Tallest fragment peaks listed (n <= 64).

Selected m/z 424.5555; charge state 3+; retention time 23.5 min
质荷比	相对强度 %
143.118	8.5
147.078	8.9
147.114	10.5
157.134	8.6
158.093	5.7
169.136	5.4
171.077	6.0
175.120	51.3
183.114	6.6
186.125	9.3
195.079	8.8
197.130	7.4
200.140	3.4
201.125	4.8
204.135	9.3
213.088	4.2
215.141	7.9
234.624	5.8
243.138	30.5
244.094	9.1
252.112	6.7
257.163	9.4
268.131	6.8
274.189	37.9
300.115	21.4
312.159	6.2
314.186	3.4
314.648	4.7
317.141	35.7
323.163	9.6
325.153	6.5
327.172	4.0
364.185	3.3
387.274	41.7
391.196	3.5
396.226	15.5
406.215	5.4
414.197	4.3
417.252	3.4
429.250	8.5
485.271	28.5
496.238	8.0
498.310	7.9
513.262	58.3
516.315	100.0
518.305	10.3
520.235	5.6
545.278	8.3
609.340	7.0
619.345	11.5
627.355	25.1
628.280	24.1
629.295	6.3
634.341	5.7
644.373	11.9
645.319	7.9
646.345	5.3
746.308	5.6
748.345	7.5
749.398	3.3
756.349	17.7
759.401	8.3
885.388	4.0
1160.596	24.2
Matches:
1. C(cam)RPVN(deam)QEIVR (99%)
PTMs: carbamidomethylation on C1 and deamidation on N5
Formula: C52H90N18O17S
Theoretical neutral mass: 1270.6452 Da
Precursor error: -0.4 ppm
Species: Homo sapiens
Precursor neutral mass: 1270.645 Da
Order not shown by the fragments: C1-R2
Fragment assignments: 175.120: y1, 274.189: y2, 387.274: y3, 516.315: y4, 644.373: y5, 759.401: y6, 317.141: b2, 414.197: b3, 513.262: b4, 628.280: b5, 314.648: b5^2, 756.349: b6, 885.388: b7, 158.093: y1-17, 257.163: y2-17, 498.310: y4-18, 627.355: y5-17, 300.115: b2-17, 496.238: b4-17, 197.130: int PV, 244.094: int N(deam)Q, 312.159: int PVN(deam)

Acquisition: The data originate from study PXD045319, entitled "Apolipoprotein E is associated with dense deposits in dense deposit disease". The sample derives from Homo sapiens. The sample: material: laser-microdissected glomeruli (FFPE kidney biopsy); clinical group: dense deposit disease. Digestion protease: trypsin.